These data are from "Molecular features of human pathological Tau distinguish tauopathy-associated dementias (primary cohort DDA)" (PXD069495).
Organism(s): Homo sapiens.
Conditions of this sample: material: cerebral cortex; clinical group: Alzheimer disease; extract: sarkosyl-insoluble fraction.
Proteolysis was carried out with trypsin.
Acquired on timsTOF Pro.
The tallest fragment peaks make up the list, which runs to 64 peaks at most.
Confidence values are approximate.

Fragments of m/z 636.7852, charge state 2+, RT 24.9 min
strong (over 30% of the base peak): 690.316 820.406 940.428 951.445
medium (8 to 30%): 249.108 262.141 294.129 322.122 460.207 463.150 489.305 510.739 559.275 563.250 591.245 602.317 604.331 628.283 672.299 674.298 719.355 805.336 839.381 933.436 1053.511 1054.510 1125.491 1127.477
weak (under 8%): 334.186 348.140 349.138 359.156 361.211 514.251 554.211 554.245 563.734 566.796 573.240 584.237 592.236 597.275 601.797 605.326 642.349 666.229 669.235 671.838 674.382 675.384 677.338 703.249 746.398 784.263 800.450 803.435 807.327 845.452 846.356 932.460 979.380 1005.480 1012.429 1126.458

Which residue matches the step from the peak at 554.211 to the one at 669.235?
The gap comes to 115.024. The residue that fits is aspartate (D), residue mass 115.027.

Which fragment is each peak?
m/z 262.141: y2
m/z 361.211: y3
m/z 489.305: y4
m/z 604.331: y5
m/z 719.355: y6
m/z 820.406: y7
m/z 951.445: y8
m/z 1125.491: y9
m/z 563.250: y9++
m/z 322.122: b2
m/z 554.211: b4
m/z 669.235: b5
m/z 784.263: b6
m/z 1126.458: b9
m/z 563.734: b9++
m/z 933.436: y8-H2O
m/z 554.245: y9-H2O++
m/z 294.129: a2
m/z 359.156: internal DDK
m/z 460.207: internal TDDK
m/z 463.150: internal MTDD

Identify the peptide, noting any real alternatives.
FC[+71.0371]MTDDKVDK (confidence 99%)

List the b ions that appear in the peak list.
b2, b4, b5, b6 and b9.